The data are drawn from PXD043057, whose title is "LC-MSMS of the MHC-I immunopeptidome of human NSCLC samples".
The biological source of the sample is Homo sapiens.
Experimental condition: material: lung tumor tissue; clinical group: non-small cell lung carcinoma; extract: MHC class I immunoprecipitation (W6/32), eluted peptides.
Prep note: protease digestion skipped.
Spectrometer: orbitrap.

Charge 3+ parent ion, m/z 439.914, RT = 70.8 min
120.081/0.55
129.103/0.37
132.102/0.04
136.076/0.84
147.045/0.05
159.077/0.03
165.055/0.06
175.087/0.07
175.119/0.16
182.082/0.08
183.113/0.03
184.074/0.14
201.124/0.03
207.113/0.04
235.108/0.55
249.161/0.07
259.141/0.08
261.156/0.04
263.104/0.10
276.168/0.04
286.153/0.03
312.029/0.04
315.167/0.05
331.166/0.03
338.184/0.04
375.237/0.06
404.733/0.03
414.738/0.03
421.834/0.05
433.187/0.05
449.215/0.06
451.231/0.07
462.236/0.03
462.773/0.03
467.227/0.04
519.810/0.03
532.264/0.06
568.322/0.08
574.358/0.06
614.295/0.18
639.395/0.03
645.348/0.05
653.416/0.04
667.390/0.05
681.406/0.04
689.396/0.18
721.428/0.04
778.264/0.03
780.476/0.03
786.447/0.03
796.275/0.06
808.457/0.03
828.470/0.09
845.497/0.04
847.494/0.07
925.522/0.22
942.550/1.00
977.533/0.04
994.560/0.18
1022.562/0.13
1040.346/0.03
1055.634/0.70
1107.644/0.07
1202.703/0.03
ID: DFLPRGSGIVTR
Confidence in the match: very strong, 99%
Also possible: none close
Modifications: none; Formula: C58H96N18O17; Calculated mass: 1316.7201 Da; Intensity explained: 53%; Precursor neutral mass: 1316.720 Da; Stretches of unproven order: G6-I9
Assignments: immonium F (120.081); y1 (175.119); int VT-18 (183.113); int VT (201.124); a2 (235.108); y2-17 (259.141); b2 (263.104); y2 (276.168); int GSGI (315.167); y3 (375.237); y8-17(2+) (414.738); y9-18(2+) (462.773); y10-17(2+) (519.810); int PRGSGI (568.322); y7 (689.396); y8-17 (828.470); y8 (845.497); y9-17 (925.522); y9 (942.550); y10 (1055.634); y11 (1202.703)